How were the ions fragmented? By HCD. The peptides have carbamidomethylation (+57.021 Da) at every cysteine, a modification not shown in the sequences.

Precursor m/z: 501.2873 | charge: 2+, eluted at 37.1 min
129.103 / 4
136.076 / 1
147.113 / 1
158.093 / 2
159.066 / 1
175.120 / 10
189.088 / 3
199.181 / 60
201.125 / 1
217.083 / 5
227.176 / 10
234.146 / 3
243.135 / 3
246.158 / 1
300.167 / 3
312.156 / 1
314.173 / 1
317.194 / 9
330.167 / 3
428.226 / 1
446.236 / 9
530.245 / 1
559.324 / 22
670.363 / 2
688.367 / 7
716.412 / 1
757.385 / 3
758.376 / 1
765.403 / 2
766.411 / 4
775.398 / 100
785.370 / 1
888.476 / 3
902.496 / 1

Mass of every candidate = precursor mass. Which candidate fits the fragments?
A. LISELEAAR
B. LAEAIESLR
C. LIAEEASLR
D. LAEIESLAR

A, namely LISELEAAR. How many b and y ions does each candidate match? 9 for A, 3 for B, 4 for C and 4 for D.

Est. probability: 0.99
Explained peaks:
y1-NH3	158.093
y1	175.120
SE-CO internal	189.088
a2	199.181
IS internal	201.125
SE internal	217.083
b2	227.176
EL internal	243.135
y2	246.158
y3-NH3	300.167
ISE-H2O internal	312.156
LEA internal	314.173
y3	317.194
ISE internal	330.167
y4-H2O	428.226
y4	446.236
y5	559.324
y6-H2O	670.363
y6	688.367
y7-H2O	757.385
y7-NH3	758.376
y7	775.398
y8	888.476